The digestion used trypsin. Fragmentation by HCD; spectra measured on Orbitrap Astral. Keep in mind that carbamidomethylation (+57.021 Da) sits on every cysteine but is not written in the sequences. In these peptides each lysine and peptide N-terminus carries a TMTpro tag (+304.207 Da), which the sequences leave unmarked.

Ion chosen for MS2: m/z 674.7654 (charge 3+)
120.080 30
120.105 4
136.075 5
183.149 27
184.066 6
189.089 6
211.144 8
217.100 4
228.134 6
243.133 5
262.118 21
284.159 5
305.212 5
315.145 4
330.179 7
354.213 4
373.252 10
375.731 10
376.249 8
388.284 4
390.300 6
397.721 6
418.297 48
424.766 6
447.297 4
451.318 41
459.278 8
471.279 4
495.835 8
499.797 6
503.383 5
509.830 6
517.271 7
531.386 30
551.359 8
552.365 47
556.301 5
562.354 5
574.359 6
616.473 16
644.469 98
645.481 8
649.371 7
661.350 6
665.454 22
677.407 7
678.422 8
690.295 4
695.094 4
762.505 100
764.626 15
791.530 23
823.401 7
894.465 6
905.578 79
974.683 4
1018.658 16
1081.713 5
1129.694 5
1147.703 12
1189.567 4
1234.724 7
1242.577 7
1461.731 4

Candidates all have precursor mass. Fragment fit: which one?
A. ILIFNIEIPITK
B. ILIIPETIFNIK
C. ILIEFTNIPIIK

Candidate A. Matched ions (b and y): 11 for A, 4 for B and 4 for C.

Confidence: 99%
Annotated peaks:
120.080  imm. F
183.149  int IP-CO
211.144  int IP
228.134  int NI
243.133  int IE
262.118  int FN
305.212  cleaved tag
390.300  a1
418.297  b1
451.318  y1
503.383  a2
531.386  b2
552.365  y2
616.473  a3
644.469  b3
665.454  y3
762.505  y4
791.530  b4
905.578  b5
1018.658  b6
1129.694  b7-H2O
1147.703  b7